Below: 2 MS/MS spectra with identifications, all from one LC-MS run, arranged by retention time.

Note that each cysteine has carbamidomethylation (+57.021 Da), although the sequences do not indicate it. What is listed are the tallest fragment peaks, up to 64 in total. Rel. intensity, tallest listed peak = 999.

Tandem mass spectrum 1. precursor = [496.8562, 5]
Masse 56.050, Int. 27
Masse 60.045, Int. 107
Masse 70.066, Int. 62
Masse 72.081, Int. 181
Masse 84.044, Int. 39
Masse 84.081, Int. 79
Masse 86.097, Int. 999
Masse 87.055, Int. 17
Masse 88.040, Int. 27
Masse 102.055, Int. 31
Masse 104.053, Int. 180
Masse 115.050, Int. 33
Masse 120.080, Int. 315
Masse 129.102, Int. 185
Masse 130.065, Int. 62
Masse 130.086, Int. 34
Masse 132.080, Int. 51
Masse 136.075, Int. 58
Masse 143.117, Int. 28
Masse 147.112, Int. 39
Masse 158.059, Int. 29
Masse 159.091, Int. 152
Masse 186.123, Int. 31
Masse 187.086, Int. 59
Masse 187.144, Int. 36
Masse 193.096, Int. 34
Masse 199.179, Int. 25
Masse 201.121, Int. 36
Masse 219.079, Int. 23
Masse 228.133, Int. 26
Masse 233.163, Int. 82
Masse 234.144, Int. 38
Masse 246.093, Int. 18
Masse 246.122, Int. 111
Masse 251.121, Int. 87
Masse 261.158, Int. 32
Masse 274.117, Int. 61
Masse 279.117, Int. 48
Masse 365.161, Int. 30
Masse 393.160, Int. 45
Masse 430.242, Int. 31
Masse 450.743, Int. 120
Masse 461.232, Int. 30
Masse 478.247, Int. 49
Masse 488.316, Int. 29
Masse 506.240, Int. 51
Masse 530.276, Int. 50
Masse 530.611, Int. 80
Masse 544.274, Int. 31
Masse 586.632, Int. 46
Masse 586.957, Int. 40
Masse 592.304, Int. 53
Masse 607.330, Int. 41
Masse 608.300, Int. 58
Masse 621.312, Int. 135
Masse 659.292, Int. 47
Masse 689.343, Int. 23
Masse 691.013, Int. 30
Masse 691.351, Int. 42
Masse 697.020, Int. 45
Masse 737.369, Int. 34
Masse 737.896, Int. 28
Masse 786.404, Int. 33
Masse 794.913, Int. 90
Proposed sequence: MFIGGLSWDTTKKDLKDYFSK, 99%
Modified residues: none
Cleavages seen: 11 of 20
From protein: Heterogeneous nuclear ribonucleoprotein D0 (HNRNPD, Q14103)
Stretches of unproven order: M1-F2, D9-D14, L15-K16, Y18-F19
Peak annotations:
60.045  immonium S
84.081  immonium K-NH3
86.097  immonium L/I
87.055  int. GG-CO
88.040  immonium D
104.053  immonium M
115.050  int. GG
120.080  immonium F
129.102  y1-H2O
130.086  y1-NH3
136.075  immonium Y
147.112  y1
159.091  immonium W
201.121  int. LS
228.133  int. IGG
233.163  int. FI-CO
234.144  y2
246.122  int. SW-CO
251.121  a2
261.158  int. FI
274.117  int. SW
279.117  b2
450.743  y7 2+
478.247  a5
506.240  b5
530.276  y13 3+
530.611  y13 3+ 13C
544.274  y4
592.304  y14 3+
621.312  y15 3+
659.292  y5
697.020  y18 3+
786.404  y13-NH3 2+
794.913  y13 2+

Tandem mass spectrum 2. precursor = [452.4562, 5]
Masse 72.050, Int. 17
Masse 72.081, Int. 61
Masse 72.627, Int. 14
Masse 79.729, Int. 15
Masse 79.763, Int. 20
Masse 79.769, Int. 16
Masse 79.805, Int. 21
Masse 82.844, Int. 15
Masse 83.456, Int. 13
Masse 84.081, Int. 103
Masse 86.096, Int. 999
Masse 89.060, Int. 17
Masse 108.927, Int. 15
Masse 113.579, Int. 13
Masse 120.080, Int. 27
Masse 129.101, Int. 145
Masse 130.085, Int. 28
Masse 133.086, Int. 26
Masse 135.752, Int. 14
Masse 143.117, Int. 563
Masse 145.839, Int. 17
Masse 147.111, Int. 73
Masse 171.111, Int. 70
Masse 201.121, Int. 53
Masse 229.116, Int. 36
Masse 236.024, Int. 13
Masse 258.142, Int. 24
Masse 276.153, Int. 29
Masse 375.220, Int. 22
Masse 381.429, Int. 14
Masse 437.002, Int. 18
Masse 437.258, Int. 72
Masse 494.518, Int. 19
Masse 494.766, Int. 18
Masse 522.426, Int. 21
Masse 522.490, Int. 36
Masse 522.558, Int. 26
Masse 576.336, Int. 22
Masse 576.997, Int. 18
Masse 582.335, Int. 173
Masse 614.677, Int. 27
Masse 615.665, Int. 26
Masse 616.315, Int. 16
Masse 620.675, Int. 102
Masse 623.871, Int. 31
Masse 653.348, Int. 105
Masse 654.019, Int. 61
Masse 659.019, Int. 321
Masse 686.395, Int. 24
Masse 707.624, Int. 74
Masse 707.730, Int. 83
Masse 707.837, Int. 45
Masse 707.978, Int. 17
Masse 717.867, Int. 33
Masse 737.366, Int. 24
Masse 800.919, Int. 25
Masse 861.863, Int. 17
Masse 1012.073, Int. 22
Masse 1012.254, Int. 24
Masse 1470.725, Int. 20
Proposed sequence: GLLDDLRNDLDRLFVKVEK, 90%
Modified residues: none
Cleavages seen: 8 of 18
From protein: Cytoskeleton-associated protein 4 (CKAP4, Q07065)
Stretches of unproven order: G1-L2, L6-D9, L10-K16
Peak annotations:
72.081  immonium V
84.081  immonium K-NH3
86.096  immonium L/I
120.080  immonium F
129.101  y1-H2O
130.085  y1-NH3
143.117  a2
147.111  y1
171.111  b2
201.121  int. LD-CO
229.116  int. LD
258.142  y2-H2O
276.153  y2
375.220  y3
582.335  y14 3+
620.675  y15 3+
623.871  y10 2+
659.019  y16 3+

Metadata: The sample was taken from Homo sapiens. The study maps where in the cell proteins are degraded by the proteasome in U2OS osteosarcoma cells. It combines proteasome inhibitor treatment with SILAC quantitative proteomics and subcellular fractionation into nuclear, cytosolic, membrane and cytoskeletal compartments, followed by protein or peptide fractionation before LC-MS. Sample details: strain: U2OS; material: cells; method: SILAC labelling, Q Exactive. The proteins were cleaved with trypsin. The peptide ions were fragmented by HCD.